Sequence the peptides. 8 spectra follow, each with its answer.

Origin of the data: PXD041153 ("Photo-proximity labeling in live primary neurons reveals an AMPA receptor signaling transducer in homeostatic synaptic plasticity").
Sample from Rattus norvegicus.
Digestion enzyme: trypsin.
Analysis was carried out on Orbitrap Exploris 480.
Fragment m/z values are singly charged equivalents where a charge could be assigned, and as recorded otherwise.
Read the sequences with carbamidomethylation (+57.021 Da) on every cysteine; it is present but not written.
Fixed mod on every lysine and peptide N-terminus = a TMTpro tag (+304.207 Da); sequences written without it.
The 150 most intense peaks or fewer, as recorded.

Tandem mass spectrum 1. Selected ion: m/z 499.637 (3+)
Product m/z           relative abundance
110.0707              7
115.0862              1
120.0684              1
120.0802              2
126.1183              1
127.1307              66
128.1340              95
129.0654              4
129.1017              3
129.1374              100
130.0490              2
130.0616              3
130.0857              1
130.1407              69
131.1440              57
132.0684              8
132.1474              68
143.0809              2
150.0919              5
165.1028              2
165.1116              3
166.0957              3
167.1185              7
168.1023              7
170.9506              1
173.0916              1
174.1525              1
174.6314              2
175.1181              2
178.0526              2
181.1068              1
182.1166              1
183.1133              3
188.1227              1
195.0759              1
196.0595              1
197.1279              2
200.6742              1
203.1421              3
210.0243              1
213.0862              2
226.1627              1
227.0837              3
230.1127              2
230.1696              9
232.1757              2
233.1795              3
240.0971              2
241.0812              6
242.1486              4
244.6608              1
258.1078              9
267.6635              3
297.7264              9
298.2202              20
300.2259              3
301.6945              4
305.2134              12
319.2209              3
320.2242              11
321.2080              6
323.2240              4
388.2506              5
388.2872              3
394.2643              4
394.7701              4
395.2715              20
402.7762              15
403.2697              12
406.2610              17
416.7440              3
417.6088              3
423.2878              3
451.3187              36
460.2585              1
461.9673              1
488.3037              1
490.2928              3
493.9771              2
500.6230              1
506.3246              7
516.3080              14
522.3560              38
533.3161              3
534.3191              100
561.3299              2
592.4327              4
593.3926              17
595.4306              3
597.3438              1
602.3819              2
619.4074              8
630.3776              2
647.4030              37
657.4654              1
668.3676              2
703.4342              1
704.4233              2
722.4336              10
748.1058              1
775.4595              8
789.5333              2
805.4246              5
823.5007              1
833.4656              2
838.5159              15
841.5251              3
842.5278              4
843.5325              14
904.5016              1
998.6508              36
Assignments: 451.3187 -> y(1); 226.1627 -> y(1)²⁺; 522.3560 -> y(2); 593.3926 -> y(3); 722.4336 -> y(4); 406.2610 -> b(1); 534.3191 -> b(2); 647.4030 -> b(3); 775.4595 -> b(4); 904.5016 -> b(5); 704.4233 -> y(4)-H2O; 833.4656 -> y(5)-NH3; 416.7440 -> y(5)-H2O²⁺; 516.3080 -> b(2)-H2O; 630.3776 -> b(3)-NH3; 506.3246 -> a(2); 619.4074 -> a(3); 115.0862 -> int(AA-CO); 143.0809 -> int(AA); 230.1127 -> int(QE-CO); 240.0971 -> int(QE-H2O); 242.1486 -> int(QI); 258.1078 -> int(QE); 305.2134 -> cleaved tag; 126.1183 -> reporter; 127.1307 -> reporter; 128.1340 -> reporter; 129.1374 -> reporter; 130.1407 -> reporter; 131.1440 -> reporter; 132.1474 -> reporter
Suggested sequence: TQIQEAAK
Conf.: 99%
Formula: C53[13C]14H115N13[15N]4O20
Bonds covered: 7 of 7
Source protein: SPARC/osteonectin, cwcv and kazal like domains proteoglycan 2 (Spock2, A0ABK0M3A9)

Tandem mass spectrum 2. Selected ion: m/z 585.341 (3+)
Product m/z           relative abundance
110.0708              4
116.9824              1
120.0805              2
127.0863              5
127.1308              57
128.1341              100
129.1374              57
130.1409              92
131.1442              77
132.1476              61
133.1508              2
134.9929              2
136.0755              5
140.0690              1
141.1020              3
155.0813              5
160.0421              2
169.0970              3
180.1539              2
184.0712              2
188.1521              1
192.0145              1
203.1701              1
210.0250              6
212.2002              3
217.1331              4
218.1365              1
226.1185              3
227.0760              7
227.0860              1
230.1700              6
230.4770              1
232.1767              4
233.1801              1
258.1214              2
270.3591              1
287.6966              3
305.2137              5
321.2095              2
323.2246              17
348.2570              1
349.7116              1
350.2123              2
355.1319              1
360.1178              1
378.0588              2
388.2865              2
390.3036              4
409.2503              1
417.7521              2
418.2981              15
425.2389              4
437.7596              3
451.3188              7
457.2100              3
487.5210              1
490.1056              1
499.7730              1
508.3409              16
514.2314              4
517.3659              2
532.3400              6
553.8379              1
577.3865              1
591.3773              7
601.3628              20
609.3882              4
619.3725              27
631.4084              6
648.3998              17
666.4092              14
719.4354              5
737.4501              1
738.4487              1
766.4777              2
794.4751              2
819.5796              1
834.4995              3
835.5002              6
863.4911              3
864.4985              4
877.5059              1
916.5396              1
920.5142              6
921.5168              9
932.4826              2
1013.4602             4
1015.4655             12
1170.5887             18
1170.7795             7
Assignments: 451.3188 -> y(1); 508.3409 -> y(2); 609.3882 -> y(3); 666.4092 -> y(4); 737.4501 -> y(5); 834.4995 -> y(6); 417.7521 -> y(6)²⁺; 418.2981 -> b(1); 532.3400 -> b(3); 619.3725 -> b(4); 863.4911 -> b(6); 920.5142 -> b(7); 591.3773 -> y(3)-H2O; 648.3998 -> y(4)-H2O; 719.4354 -> y(5)-H2O; 601.3628 -> b(4)-H2O; 390.3036 -> a(1); 835.5002 -> a(6); 877.5059 -> parent²⁺; 127.0863 -> int(GP-CO); 141.1020 -> int(PA-CO); 155.0813 -> int(GP); 169.0970 -> int(PA); 226.1185 -> int(GPA); 120.0805 -> immonium F; 305.2137 -> cleaved tag; 127.1308 -> reporter; 128.1341 -> reporter; 129.1374 -> reporter; 130.1409 -> reporter; 131.1442 -> reporter; 132.1476 -> reporter; 133.1508 -> reporter
Suggested sequence: LGGSPFGPAGTGK
Conf.: 99%
Formula: C67[13C]14H130N16[15N]4O22
Bonds covered: 10 of 12

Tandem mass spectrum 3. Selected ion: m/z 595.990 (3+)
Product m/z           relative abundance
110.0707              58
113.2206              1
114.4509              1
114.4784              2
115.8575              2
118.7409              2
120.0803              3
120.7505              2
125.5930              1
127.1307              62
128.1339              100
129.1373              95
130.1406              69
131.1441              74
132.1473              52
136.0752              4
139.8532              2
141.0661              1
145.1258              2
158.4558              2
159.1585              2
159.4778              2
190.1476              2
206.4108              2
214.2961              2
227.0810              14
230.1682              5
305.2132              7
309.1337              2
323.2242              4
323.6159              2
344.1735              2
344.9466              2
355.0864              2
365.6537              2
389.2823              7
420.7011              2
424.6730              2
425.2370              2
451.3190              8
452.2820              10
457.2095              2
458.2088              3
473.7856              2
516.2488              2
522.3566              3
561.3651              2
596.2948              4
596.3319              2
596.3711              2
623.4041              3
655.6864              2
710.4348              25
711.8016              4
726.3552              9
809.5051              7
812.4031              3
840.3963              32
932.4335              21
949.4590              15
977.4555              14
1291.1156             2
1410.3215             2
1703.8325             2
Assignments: 451.3190 -> y(1); 522.3566 -> y(2); 623.4041 -> y(3); 710.4348 -> y(4); 809.5051 -> y(5); 473.7856 -> y(6)²⁺; 452.2820 -> b(1); 726.3552 -> b(3); 840.3963 -> b(4); 977.4555 -> b(5); 812.4031 -> a(4); 949.4590 -> a(5); 110.0707 -> immonium H; 120.0803 -> immonium F; 305.2132 -> cleaved tag; 127.1307 -> reporter; 128.1339 -> reporter; 129.1373 -> reporter; 130.1406 -> reporter; 131.1441 -> reporter; 132.1473 -> reporter
Suggested sequence: FCNNHVSTAK
Conf.: 99%
Formula: C65[13C]14H126N18[15N]4O22S
Bonds covered: 8 of 9

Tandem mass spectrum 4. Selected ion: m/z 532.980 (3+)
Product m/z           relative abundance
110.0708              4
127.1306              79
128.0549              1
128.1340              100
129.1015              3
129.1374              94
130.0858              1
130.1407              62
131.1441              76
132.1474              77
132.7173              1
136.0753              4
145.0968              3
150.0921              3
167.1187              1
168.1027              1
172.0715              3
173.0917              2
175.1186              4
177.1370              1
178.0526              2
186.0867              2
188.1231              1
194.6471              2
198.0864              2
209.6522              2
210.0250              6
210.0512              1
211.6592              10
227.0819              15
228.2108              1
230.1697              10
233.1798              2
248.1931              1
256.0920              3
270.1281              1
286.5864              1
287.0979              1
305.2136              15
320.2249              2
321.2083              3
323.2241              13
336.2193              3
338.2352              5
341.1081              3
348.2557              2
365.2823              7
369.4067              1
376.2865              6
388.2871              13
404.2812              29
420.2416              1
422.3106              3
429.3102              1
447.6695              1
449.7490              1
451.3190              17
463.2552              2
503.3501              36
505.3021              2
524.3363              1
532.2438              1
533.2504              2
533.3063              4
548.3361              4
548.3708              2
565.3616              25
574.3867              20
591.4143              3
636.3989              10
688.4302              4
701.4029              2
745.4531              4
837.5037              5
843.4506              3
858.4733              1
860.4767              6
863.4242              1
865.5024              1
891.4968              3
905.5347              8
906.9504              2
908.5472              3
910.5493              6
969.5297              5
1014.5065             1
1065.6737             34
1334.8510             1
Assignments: 451.3190 -> y(1); 565.3616 -> y(2); 636.3989 -> y(3); 404.2812 -> b(1); 503.3501 -> b(2); 574.3867 -> b(3); 688.4302 -> b(4); 745.4531 -> b(5); 860.4767 -> b(6); 548.3361 -> y(2)-NH3; 843.4506 -> b(6)-NH3; 376.2865 -> a(1); 287.0979 -> int(NGD); 305.2136 -> cleaved tag; 127.1306 -> reporter; 128.1340 -> reporter; 129.1374 -> reporter; 130.1407 -> reporter; 131.1441 -> reporter; 132.1474 -> reporter
Suggested sequence: VVANGDTANK
Conf.: 99%
Formula: C56[13C]14H119N15[15N]4O22
Bonds covered: 9 of 9

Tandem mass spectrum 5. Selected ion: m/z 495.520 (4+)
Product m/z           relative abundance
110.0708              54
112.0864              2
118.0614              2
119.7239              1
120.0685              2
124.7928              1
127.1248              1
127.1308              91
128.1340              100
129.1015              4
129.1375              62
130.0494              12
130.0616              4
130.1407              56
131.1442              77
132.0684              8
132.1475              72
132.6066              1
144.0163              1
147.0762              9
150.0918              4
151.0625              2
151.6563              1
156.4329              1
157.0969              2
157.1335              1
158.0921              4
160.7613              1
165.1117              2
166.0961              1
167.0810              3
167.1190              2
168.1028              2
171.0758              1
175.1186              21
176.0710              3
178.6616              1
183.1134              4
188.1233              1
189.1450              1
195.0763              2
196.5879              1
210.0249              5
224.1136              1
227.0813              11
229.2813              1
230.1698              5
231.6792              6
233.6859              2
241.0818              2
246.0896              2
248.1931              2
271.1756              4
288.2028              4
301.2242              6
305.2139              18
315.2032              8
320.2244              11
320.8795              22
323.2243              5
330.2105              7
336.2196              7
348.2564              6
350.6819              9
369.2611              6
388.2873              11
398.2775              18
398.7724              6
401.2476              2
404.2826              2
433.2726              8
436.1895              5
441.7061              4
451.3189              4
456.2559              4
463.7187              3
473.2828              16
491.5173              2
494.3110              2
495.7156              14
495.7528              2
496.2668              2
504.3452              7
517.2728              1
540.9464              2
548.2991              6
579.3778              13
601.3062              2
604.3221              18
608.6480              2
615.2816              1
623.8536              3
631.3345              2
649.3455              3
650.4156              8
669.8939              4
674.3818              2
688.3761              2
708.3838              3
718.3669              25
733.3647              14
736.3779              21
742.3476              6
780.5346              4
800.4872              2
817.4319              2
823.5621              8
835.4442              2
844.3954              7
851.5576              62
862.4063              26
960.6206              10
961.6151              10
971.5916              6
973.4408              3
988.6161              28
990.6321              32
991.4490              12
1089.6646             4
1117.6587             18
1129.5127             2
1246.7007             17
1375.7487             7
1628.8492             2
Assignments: 175.1186 -> y(1); 288.2028 -> y(2); 473.2828 -> y(4); 604.3221 -> y(5); 733.3647 -> y(6); 862.4063 -> y(7); 991.4490 -> y(8); 369.2611 -> b(1)²⁺; 851.5576 -> b(2); 988.6161 -> b(3); 330.2105 -> b(3)³⁺; 1117.6587 -> b(4); 1246.7007 -> b(5); 623.8536 -> b(5)²⁺; 1375.7487 -> b(6); 688.3761 -> b(6)²⁺; 540.9464 -> b(8)³⁺; 158.0921 -> y(1)-NH3; 271.1756 -> y(2)-NH3; 456.2559 -> y(4)-NH3; 844.3954 -> y(7)-H2O; 973.4408 -> y(8)-H2O; 971.5916 -> b(3)-NH3; 823.5621 -> a(2); 960.6206 -> a(3); 1089.6646 -> a(4); 246.0896 -> int(MN); 110.0708 -> immonium H; 112.0864 -> immonium R-NH3; 305.2139 -> cleaved tag; 127.1248 -> reporter; 127.1308 -> reporter; 128.1340 -> reporter; 129.1375 -> reporter; 130.1407 -> reporter; 131.1442 -> reporter; 132.1475 -> reporter
Suggested sequence: KNHEEEMNALR
Conf.: 99%
Formula: C71[13C]14H141N21[15N]4O26S
Bonds covered: 10 of 10

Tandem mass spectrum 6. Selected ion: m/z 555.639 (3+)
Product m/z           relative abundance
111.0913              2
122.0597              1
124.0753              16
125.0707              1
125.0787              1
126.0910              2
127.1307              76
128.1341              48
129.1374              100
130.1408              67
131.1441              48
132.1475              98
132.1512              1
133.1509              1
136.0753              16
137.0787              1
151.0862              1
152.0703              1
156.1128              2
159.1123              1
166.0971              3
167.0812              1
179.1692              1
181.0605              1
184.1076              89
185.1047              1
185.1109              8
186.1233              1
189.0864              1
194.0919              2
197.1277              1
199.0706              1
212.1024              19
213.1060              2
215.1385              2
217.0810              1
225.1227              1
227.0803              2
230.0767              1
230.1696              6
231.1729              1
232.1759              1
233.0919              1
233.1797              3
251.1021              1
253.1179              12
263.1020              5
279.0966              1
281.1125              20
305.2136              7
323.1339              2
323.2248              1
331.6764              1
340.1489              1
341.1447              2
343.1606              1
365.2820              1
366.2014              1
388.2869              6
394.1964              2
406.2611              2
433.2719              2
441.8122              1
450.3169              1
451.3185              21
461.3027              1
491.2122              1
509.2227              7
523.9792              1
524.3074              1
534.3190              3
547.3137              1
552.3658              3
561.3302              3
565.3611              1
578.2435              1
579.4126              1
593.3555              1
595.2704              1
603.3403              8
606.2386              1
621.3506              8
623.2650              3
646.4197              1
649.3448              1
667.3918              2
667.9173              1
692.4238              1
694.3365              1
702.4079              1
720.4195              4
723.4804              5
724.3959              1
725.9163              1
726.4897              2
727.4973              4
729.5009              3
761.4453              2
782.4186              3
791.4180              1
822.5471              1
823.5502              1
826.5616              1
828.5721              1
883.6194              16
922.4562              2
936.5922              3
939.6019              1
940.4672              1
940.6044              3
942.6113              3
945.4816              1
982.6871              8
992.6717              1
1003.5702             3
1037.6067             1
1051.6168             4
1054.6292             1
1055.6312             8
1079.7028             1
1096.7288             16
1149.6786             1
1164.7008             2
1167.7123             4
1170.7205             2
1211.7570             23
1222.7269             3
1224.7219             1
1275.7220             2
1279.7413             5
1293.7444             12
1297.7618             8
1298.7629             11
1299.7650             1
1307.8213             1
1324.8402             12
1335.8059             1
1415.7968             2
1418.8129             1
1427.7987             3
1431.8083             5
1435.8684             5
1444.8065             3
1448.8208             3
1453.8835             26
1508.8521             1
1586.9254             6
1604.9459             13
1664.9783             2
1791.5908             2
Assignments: 451.3185 -> y(1); 552.3658 -> y(2); 667.3918 -> y(3); 782.4186 -> y(4); 945.4816 -> y(5); 406.2611 -> b(1); 534.3190 -> b(2); 621.3506 -> b(3); 720.4195 -> b(4); 603.3403 -> b(3)-H2O; 702.4079 -> b(4)-H2O; 593.3555 -> a(3); 692.4238 -> a(4); 136.0753 -> immonium Y; 305.2136 -> cleaved tag; 127.1307 -> reporter; 128.1341 -> reporter; 129.1374 -> reporter; 130.1408 -> reporter; 131.1441 -> reporter; 132.1475 -> reporter; 132.1512 -> reporter; 133.1509 -> reporter; 137.0787 -> immonium Y M+1
Suggested sequence: TQSVYDDTK
Conf.: 90%
Formula: C60[13C]14H119N13[15N]4O25
Bonds covered: 8 of 8

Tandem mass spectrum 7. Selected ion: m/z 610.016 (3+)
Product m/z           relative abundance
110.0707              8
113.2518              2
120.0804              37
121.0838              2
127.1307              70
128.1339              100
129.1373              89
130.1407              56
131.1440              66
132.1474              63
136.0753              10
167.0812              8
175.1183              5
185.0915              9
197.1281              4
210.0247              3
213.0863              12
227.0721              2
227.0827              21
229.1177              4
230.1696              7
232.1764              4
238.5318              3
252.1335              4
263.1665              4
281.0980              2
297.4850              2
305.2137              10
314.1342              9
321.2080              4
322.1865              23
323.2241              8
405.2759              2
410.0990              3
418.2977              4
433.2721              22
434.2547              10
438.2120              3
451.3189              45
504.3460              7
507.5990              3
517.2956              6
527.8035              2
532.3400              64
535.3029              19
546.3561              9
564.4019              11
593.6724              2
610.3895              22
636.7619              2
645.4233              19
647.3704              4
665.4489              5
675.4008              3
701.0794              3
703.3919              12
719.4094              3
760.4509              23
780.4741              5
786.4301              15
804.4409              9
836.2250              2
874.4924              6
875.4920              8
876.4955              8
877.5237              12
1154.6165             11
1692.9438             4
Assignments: 451.3189 -> y(1); 564.4019 -> y(2); 665.4489 -> y(3); 780.4741 -> y(4); 877.5237 -> y(5); 647.3704 -> y(9)²⁺; 434.2547 -> b(1); 535.3029 -> b(2); 703.3919 -> b(4); 804.4409 -> b(5); 517.2956 -> b(2)-H2O; 786.4301 -> b(5)-H2O; 675.4008 -> a(4); 314.1342 -> int(PDT); 120.0804 -> immonium F; 305.2137 -> cleaved tag; 127.1307 -> reporter; 128.1339 -> reporter; 129.1373 -> reporter; 130.1407 -> reporter; 131.1440 -> reporter; 132.1474 -> reporter; 121.0838 -> immonium F M+1
Suggested sequence: ETPATFPDTIK
Conf.: 99%
Formula: C71[13C]14H136N14[15N]4O25
Bonds covered: 9 of 10
Source protein: Neurobeachin (Nbea, A0A8I6AP41)

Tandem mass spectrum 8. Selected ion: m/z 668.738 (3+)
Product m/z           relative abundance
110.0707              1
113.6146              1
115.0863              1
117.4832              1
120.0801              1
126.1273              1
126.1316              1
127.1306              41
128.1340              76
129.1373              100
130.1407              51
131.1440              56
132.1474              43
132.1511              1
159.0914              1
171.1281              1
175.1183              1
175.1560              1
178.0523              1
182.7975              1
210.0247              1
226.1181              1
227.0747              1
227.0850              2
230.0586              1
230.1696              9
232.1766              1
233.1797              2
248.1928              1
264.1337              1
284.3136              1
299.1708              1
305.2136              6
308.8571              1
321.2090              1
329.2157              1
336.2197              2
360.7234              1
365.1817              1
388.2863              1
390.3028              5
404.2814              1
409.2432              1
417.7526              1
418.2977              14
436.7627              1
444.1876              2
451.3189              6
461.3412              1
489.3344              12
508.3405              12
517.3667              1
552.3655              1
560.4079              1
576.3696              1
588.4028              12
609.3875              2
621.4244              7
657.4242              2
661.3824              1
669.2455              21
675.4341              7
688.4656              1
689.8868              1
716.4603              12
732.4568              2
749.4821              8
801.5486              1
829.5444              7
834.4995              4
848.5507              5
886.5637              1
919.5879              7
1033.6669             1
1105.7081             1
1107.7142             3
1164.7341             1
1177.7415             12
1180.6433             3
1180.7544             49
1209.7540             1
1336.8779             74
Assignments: 451.3189 -> y(1); 552.3655 -> y(2); 609.3875 -> y(3); 834.4995 -> y(5); 417.7526 -> y(5)²⁺; 418.2977 -> b(1); 517.3667 -> b(2); 588.4028 -> b(3); 675.4341 -> b(4); 409.2432 -> y(5)-NH3²⁺; 657.4242 -> b(4)-H2O; 390.3028 -> a(1); 560.4079 -> a(3); 305.2136 -> cleaved tag; 126.1273 -> reporter; 126.1316 -> reporter; 127.1306 -> reporter; 128.1340 -> reporter; 129.1373 -> reporter; 130.1407 -> reporter; 131.1440 -> reporter; 132.1474 -> reporter; 132.1511 -> reporter
Suggested sequence: IVASPPSTLPQGTK
Conf.: 98%
Formula: C78[13C]14H156N18[15N]4O26
Bonds covered: 8 of 13
Source protein: Cortactin-binding protein 2 (Cttnbp2, Q2IBD4)